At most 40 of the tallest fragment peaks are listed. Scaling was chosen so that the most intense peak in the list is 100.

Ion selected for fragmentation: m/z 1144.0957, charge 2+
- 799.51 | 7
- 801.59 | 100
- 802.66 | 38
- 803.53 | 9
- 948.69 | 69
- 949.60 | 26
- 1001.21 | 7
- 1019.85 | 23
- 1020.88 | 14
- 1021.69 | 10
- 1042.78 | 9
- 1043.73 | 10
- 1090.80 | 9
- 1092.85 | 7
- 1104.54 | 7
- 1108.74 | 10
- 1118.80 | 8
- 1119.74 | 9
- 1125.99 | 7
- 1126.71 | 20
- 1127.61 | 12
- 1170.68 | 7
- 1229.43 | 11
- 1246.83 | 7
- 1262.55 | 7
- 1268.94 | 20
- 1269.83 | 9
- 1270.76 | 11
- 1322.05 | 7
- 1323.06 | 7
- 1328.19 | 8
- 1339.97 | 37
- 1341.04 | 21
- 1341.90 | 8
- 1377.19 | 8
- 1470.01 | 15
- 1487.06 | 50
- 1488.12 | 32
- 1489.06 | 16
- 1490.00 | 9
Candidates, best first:
1) ALEDSLAVLEQVAFPIDVSDR [90%]
Mods: none
Elemental formula: C101H163N25O35
Intensity explained: 71%
Bonds covered: 7 of 20
Observed mass: 2286.177 Da
Residues the ladder does not order: L2-V8, L9-E10, P15-R21
What each peak is: 801.59 y7; 948.69 y8; 1019.85 y9; 1118.80 y10; 1246.83 y11; 1108.74 y20^2; 799.51 b8; 1268.94 b12; 1339.97 b13; 1487.06 b14; 1322.05 b13-H2O; 1323.06 b13-NH3; 1470.01 b14-NH3; 802.66 y7 iso1; 949.60 y8 iso1; 1020.88 y9 iso1; 1269.83 b12 iso1; 1341.04 b13 iso1; 1488.12 b14 iso1

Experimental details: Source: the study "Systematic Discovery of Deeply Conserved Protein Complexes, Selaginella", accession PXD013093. The specimen is from Selaginella moellendorffii. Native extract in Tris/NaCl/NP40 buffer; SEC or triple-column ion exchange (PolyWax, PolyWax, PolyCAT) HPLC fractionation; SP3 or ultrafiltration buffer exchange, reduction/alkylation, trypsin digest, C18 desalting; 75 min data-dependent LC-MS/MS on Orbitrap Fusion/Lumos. Conditions of this sample: run type: fraction series; material: green tissue; extract: native protein extract, size exclusion chromatography; fraction: SEC fraction 05. Proteins were proteolysed with trypsin. What were the spectra measured on? Orbitrap Fusion Lumos. Expect fragment mass errors of up to 0.5 m/z.